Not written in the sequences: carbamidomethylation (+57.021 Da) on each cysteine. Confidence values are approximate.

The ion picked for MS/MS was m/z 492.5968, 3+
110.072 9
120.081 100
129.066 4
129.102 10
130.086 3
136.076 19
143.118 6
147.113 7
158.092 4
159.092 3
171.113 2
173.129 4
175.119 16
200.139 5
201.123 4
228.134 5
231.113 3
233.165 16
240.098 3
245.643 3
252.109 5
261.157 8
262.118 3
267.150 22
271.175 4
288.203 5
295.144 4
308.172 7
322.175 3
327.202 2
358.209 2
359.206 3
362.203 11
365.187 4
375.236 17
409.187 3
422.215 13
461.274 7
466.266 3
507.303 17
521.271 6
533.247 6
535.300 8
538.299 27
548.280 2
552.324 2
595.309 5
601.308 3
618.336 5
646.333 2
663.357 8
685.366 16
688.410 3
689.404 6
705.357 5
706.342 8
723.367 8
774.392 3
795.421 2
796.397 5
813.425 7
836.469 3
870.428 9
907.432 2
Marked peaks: imm H at 110.072 | imm F at 120.081 | imm Y at 136.076 | a2 at 143.118 | y1-NH3 at 158.092 | b2 at 171.113 | SL-CO internal at 173.129 | y1 at 175.119 | NI-CO internal at 200.139 | SL internal at 201.123 | NI internal at 228.134 | HN internal at 252.109 | y2-NH3 at 271.175 | y2 at 288.203 | b3 at 308.172 | y3-NH3 at 358.209 | y3 at 375.236 | b4 at 422.215 | a5 at 507.303 | y4-NH3 at 521.271 | b5 at 535.300 | y4 at 538.299 | b6-NH3 at 646.333 | b6 at 663.357 | y5 at 685.366 | b7-NH3 at 774.392 | y6-H2O at 795.421 | y6-NH3 at 796.397 | y6 at 813.425
Best hit: GLHNIQQFYSLR
Conf.: confident, 99%
Modifications: none; Mass error: +0.3 ppm; Intensity explained: 63%; Cleavages seen: 10 of 11; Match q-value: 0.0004; Neutral mass: 1474.769 Da; Order not shown by the fragments: G1-L2

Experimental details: The study covers Spodoptera frugiperda and Trichoplusia ni. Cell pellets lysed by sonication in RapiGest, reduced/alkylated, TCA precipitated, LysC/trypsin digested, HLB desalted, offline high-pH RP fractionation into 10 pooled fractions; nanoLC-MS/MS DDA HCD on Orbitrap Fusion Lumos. Protein cleavage by trypsin. Multiply charged fragments may be listed at their singly charged m/z, since the data were charge-deconvoluted.